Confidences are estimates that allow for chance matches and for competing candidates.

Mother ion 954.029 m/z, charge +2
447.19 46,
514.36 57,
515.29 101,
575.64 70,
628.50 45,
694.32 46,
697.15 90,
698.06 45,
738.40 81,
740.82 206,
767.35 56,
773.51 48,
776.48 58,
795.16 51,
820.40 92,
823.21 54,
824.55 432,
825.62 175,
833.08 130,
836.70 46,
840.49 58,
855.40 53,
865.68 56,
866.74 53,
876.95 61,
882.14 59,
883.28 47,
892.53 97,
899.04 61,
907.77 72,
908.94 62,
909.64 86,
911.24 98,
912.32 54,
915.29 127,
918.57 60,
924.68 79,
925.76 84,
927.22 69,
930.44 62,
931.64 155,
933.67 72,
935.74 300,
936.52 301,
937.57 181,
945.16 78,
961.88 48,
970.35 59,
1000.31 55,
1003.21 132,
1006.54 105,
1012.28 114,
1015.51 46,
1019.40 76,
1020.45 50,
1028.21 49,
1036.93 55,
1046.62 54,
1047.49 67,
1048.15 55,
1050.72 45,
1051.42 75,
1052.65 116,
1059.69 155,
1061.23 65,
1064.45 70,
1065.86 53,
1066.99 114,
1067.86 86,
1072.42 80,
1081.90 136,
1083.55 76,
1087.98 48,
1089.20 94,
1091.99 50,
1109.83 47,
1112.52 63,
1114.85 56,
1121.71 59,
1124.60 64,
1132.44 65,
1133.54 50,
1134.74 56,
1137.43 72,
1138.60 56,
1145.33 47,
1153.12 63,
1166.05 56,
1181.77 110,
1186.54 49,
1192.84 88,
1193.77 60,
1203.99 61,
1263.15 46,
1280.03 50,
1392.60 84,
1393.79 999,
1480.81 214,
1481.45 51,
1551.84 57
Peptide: EILASPDEVQ[Deamidated]PVINILR (confidence 0.98)
Mods: deamidation on Q10; Backbone bonds with an ion: 9 of 16; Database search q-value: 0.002; Source protein: Adhesin (MHJ_0194, Q4AAD6); Neutral mass: 1906.043 Da; Residues the ladder does not order: E1-I2, P6-D7, V9-Q10, P11-V12, N14-R17
Matched peaks: 514.36 b5; 515.29 y4; 628.50 y5; 740.82 y13^2; 776.48 y14^2; 824.55 y7; 825.62 y7 iso1; 833.08 y15^2; 855.40 b8; 936.52 b9-H2O or y8-NH3; 1052.65 y9; 1083.55 b10; 1181.77 y10; 1392.60 b13; 1393.79 y12; 1480.81 y13; 1551.84 y14

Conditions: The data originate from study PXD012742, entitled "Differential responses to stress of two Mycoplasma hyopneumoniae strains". Organisms in this study: Mesomycoplasma hyopneumoniae J and Mesomycoplasma hyopneumoniae 7448. Sample conditions: strain: 7448; treatment: control (no stress). Digestion protease: trypsin. Run on LTQ Orbitrap Elite, fragmented with CID. Fragments were measured at unit resolution, so match them within 0.5 m/z.